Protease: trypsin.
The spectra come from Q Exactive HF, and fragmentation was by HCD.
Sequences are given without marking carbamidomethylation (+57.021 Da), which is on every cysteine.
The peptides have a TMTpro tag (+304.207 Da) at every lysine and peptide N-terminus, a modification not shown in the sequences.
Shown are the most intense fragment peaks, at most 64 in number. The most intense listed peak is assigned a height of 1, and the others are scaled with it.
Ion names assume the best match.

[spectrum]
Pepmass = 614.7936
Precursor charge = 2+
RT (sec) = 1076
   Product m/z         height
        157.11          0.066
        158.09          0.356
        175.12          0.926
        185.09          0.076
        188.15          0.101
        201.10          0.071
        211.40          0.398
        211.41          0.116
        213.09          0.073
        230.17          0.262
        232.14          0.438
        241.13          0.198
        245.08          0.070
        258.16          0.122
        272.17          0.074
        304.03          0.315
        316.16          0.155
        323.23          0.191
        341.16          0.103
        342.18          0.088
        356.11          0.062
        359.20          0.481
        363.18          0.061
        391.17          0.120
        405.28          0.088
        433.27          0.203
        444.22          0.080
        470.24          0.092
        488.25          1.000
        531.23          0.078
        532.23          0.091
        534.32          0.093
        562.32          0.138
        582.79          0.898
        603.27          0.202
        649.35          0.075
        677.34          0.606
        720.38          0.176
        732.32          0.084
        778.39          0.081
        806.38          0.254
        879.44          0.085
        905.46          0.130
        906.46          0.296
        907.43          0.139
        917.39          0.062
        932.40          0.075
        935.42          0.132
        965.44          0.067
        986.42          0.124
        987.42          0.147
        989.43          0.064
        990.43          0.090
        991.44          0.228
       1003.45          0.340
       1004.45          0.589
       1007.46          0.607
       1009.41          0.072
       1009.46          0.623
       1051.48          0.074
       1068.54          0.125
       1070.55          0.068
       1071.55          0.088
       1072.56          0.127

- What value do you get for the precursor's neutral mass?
  1227.573 Da = 2 × (m/z − 1.00728).

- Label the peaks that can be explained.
  175.12 = y1 +R, 433.27 = b1 +Q, 562.32 = b2 +E, 677.34 = b3 +D, 806.38 = b4 +E, 907.43 = b5 +T, 157.11 = y1-H2O, 158.09 = y1-NH3, 258.16 = y2-CH4SO, 359.20 = y3-CH4SO, 488.25 = y4-CH4SO, 603.27 = y5-CH4SO, 732.32 = y6-CH4SO, 405.28 = a1, 534.32 = a2, 649.35 = a3, 778.39 = a4, 879.44 = a5, 582.79 = parent-CH4SO^2

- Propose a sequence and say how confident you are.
  QEDETM[Oxidation]R
Confidence: high, 99%